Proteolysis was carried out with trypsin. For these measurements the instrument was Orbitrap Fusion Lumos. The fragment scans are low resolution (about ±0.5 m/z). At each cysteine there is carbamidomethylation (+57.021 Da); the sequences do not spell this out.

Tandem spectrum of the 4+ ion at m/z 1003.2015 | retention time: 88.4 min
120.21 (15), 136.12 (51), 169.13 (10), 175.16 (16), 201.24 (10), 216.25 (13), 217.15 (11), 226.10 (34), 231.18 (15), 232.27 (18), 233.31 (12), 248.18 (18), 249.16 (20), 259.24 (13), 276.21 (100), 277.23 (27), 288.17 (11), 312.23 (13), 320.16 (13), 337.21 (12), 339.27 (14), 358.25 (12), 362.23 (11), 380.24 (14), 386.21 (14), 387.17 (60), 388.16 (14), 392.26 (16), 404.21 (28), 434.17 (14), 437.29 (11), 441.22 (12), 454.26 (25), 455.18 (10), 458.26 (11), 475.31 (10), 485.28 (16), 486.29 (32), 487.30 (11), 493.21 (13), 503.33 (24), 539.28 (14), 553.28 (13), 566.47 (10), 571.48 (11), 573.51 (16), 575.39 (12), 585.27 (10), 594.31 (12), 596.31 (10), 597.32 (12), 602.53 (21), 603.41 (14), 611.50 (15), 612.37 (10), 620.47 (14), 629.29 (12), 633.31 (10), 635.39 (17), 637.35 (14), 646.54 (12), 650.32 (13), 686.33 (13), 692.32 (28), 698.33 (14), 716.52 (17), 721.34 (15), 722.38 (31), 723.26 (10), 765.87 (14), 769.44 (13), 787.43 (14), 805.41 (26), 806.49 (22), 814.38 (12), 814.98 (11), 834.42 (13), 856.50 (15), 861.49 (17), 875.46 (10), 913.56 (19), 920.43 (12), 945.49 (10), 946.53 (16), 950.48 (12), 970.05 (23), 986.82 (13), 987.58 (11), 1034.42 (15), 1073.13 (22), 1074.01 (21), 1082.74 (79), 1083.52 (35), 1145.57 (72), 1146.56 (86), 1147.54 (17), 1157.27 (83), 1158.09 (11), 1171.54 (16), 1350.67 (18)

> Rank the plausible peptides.
QFQVFNDQNTSSYSAEPQLDVNYYHNDLGPFDTR [99%]

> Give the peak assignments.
{"175.16": "y1", "635.39": "y5", "692.32": "y6", "805.41": "y7", "920.43": "y8", "1034.42": "y9", "1171.54": "y10", "913.56": "y15^2", "1082.74": "y18^2", "722.38": "y18^3", "404.21": "b3", "503.33": "b4", "650.32": "b5", "787.43": "y7-H2O", "386.21": "b3-H2O", "387.17": "b3-NH3", "485.28": "b4-H2O", "486.29": "b4-NH3", "633.31": "b5-NH3", "248.18": "a2", "475.31": "a4", "276.21": "y2 or b2", "120.21": "imm(F)", "136.12": "imm(Y)", "388.16": "b3-NH3 iso1", "487.30": "b4-NH3 iso1"}

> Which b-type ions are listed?
b3, b4 and b5.

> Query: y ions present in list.
y1, y5, y6, y7, y8, y9, y10, y15 and y18.

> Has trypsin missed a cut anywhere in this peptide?
It has none.